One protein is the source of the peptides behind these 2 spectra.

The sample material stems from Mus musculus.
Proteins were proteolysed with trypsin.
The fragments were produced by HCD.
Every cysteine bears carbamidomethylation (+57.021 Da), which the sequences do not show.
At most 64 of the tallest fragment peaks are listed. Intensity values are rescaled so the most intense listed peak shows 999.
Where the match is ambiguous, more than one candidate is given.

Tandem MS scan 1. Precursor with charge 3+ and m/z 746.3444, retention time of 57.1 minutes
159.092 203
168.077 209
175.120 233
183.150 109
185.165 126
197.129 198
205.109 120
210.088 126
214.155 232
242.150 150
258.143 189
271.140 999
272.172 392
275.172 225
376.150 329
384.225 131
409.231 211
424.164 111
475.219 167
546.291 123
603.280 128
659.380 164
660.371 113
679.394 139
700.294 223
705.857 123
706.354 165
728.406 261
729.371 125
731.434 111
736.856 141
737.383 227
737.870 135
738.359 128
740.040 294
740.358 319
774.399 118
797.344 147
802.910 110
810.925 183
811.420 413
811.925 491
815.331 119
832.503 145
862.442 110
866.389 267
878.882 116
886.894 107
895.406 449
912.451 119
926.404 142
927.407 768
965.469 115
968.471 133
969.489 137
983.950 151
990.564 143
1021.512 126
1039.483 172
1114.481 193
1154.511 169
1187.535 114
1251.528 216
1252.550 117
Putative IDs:
1) AAQLPYDVQHADIDYM[Oxidation]DQK (prob. 99%)
Assigned peaks:
* 258.143 = y2-NH3
* 271.140 = b3
* 275.172 = y2
* 376.150 = PYD internal
* 384.225 = b4
* 475.219 = PYDV internal
* 603.280 = PYDVQ internal
* 700.294 = y5
* 797.344 = y13^2
* 815.331 = y6
* 878.882 = y14^2
* 895.406 = y15-CH4SO^2
* 927.407 = y15^2
* 983.950 = y16^2
* 1114.481 = y9
* 1187.535 = y10-CH4SO
* 1251.528 = y10

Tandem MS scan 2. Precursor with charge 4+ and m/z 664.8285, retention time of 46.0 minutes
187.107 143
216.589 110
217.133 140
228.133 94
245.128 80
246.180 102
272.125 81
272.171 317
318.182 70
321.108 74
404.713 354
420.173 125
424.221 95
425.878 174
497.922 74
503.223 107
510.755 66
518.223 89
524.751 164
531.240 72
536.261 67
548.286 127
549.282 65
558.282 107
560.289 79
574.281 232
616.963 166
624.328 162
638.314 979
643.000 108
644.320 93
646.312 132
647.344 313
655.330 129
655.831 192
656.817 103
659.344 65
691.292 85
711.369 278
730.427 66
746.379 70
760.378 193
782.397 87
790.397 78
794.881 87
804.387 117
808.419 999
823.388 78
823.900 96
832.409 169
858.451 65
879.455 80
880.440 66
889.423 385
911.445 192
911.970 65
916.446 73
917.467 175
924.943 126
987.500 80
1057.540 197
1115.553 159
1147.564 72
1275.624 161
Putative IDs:
1) RYEVPHEHVQPFSGNAPSSLNYK (prob. 99%)
Assigned peaks:
* 217.133 = PF-CO internal
* 228.133 = VQ internal
* 245.128 = PF internal
* 404.713 = y7^2
* 424.221 = y3
* 425.878 = b10^3
* 503.223 = PFSGN internal
* 524.751 = b8^2
* 536.261 = b13^3
* 548.286 = b4
* 574.281 = b9^2
* 616.963 = b16^3
* 624.328 = y5
* 638.314 = b10^2
* 711.369 = y6
* 760.378 = b12^2
* 782.397 = b6
* 794.881 = b13-H2O^2
* 808.419 = y7
* 823.388 = b14-H2O^2
* 823.900 = b14-NH3^2
* 832.409 = b14^2
* 879.455 = y8
* 889.423 = b15^2
* 911.445 = b7
* 924.943 = b16^2
* 1147.564 = b9
* 1275.624 = b10
Likely co-fragmented peptide: DVGAETLLHSCK, 2+, precursor 665.33. Ions: b3 272.125, y5 644.320, y7 858.451, y10 1115.553

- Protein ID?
  Sucrase-isomaltase, intestinal (Mgam, A0A571BF69).